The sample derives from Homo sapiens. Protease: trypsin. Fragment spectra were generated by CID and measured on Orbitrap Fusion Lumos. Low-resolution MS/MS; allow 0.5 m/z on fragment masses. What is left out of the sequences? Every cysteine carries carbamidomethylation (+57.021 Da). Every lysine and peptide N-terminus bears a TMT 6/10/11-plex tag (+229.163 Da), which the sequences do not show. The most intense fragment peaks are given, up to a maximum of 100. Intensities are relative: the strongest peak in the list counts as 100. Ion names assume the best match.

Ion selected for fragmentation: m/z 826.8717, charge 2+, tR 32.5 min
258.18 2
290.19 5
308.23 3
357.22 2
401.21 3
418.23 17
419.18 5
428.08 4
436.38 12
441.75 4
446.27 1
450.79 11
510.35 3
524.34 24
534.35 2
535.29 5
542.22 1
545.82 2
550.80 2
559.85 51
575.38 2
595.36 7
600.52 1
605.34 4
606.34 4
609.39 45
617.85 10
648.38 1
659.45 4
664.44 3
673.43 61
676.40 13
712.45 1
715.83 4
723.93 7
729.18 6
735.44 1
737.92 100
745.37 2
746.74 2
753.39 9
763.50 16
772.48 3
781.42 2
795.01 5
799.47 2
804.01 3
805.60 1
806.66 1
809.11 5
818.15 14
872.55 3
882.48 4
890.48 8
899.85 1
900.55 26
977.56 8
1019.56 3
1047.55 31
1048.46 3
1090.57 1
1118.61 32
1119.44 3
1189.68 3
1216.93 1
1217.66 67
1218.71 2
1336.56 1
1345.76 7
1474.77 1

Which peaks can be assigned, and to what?
- 290.19: y2-H2O
- 308.23: y2
- 418.23: y3-H2O
- 436.38: y3
- 450.79: b7++
- 524.34: b8++
- 534.35: b3
- 535.29: y4
- 559.85: b9++
- 605.34: b4
- 606.34: y5
- 609.39: b10++
- 673.43: b11++
- 676.40: b5
- 737.92: b12++
- 753.39: y6
- 763.50: b6
- 818.15: precursor-H2O++
- 882.48: b7-H2O
- 890.48: y7
- 900.55: b7
- 977.56: y8
- 1019.56: a8
- 1047.55: b8
- 1118.61: b9
- 1119.44: b9 isotope
- 1189.68: a10
- 1217.66: b10
- 1218.71: b10 isotope
- 1345.76: b11
- 1474.77: b12

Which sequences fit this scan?
1) SGCAASHFAVQEC (99%)

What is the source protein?
Cytochrome c oxidase assembly factor 4 homolog, mitochondrial (COA4, Q9NYJ1), residues 32 to 44.

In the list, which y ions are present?
y2, y3, y4, y5, y6, y7 and y8.